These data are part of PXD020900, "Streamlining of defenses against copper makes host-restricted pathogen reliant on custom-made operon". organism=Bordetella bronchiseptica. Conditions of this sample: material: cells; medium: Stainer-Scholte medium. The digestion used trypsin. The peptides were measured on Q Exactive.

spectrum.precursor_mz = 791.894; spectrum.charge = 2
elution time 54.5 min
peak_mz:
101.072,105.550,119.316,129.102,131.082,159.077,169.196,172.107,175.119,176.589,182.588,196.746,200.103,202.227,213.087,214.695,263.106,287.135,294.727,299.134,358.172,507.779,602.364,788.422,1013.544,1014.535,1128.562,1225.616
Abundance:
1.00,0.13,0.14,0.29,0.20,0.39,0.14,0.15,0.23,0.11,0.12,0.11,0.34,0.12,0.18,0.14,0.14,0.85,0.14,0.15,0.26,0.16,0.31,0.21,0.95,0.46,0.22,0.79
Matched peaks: 175.119 y_1, 602.364 y_5, 788.422 y_7, 1013.544 y_9, 1128.562 y_10, 1225.616 y_11, 159.077 b_2, 287.135 b_3, 358.172 b_4, 131.082 a_2, 172.107 int(AQ-CO), 200.103 int(AQ), 213.087 int(PD), 101.072 immonium Q
Candidate: SAQAPDPQADAVKER - high
Modifications: none | Cleavages seen: 8 of 14 | From protein: Probable thiol:disulfide interchange protein DsbC (dsbC, Q7WEL4) | Taxon: Bordetella bronchiseptica | Order not fixed by the main ion series: S1-A2, P7-Q8, A9-D10, A11-E14